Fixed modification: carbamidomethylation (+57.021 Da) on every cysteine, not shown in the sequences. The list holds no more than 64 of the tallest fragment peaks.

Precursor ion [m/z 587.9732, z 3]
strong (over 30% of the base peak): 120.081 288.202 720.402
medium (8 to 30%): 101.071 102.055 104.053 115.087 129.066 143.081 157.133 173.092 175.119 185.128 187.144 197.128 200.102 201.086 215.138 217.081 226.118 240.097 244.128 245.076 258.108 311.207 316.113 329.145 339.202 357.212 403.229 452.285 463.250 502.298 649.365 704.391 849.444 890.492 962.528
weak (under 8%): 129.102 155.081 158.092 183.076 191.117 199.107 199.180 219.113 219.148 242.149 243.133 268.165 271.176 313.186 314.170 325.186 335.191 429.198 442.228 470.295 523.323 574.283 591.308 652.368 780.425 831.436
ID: DEAIAQLMSVIQGATSK (confidence 90%)
Molecular formula: C74H128N20O27S
Calculated monoisotopic mass: 1760.8978 Da
Explained intensity: 20%
Cleavages seen: 8 of 16
Neutral mass: 1760.898 Da
Fragment assignments: 335.191 (y3), 463.250 (y5), 591.308 (y6), 704.391 (y7), 890.492 (y9), 245.076 (b2), 316.113 (b3), 429.198 (b4), 129.102 (y1-H2O), 574.283 (y6-NH3), 217.081 (a2), 101.071 (Imm-Q), 102.055 (Imm-E), 104.053 (Imm-M)
Probably mixed in: AATILAEQLEAFVDLR [z=3] - 143.081 (b2), 175.119 (y1), 244.128 (b3), 288.202 (y2), 357.212 (b4), 403.229 (y3), 470.295 (b5), 502.298 (y4), 649.365 (y5), 720.402 (y6), 849.444 (y7), 962.528 (y8)

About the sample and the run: The digest was prepared with trypsin. Instrument = Q Exactive HF; fragmentation = HCD.